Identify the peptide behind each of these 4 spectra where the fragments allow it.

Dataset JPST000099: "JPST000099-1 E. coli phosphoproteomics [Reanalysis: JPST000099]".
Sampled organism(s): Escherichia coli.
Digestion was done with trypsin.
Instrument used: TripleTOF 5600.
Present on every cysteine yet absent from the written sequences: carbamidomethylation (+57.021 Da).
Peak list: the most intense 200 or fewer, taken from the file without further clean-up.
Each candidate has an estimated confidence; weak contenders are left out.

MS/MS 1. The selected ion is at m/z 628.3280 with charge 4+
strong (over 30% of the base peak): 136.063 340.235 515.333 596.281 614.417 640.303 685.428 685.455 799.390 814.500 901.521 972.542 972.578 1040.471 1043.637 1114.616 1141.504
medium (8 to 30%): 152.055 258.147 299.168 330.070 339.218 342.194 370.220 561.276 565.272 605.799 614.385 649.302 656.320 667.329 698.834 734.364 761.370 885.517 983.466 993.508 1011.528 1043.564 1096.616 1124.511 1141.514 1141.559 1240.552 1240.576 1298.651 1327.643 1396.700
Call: GVTPVHFDSANDGVAAASEAVNLLR (prob. 0.90)
Calculated monoisotopic mass: 2509.2561 Da; Precursor error: +10.7 ppm; Matched intensity: 31%
Ions assigned: 258.147 = b3 | 515.333 = y4 | 596.281 = internal PVHFD | 649.302 = b13^2 | 685.428 = y6 | 698.834 = b14^2 | 901.521 = y8 | 972.542 = y9 | 1043.564 = y10 | 1096.616 = y11-H2O | 1114.616 = y11 | 1240.552 = b12

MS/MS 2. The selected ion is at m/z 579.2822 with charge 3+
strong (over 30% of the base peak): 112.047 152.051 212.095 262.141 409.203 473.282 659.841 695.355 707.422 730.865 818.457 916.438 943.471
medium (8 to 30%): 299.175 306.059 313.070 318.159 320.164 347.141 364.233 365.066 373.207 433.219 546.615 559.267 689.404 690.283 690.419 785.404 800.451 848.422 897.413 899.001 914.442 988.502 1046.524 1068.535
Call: M[Oxidation]QAASGQLQQS[Phospho]HLLK (prob. 0.90)
Calculated monoisotopic mass: 1734.8124 Da; Precursor error: +7.1 ppm; Matched intensity: 29%
Ions assigned: 347.141 = b3 | 364.233 = internal HLL | 546.615 = precursor-H3PO4^3 | 659.841 = y11^2 | 690.283 = b7 | 695.355 = y12^2 | 707.422 = y6-H3PO4 | 730.865 = y13^2 | 916.438 = y7-NH3 | 1046.524 = y8

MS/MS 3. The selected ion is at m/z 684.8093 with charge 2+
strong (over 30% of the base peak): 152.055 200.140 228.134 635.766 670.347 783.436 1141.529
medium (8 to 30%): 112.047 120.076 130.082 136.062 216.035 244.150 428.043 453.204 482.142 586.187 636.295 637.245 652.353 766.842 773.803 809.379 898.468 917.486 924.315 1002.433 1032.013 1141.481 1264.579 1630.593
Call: NLY[Phospho]DLPPEEAK (prob. 0.90)
Calculated monoisotopic mass: 1367.6010 Da; Precursor error: +2.2 ppm; Matched intensity: 36%
Ions assigned: 200.140 = a2 | 228.134 = b2 | 586.187 = b4 | 670.347 = y6 | 783.436 = y7 | 898.468 = y8 | 1141.481 = y9

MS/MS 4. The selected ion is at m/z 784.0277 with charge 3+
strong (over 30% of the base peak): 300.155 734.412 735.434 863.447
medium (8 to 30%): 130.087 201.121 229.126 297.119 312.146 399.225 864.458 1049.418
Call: DLAVSSGSACTS[Phospho]ASLEPSYVLR (prob. 0.15) / DLAVSSGSACTSAS[Phospho]LEPSYVLR (prob. 0.10) / DLAVSSGS[Phospho]ACTSASLEPSYVLR (prob. 0.10) / DLAVSS[Phospho]GSACTSASLEPSYVLR (prob. 0.10)
Positional isomers that this scan does not fully resolve.
Ions assigned for the leading candidate: 201.121 = a2 | 300.155 = b3 | 399.225 = b4 | 734.412 = y6 | 863.447 = y7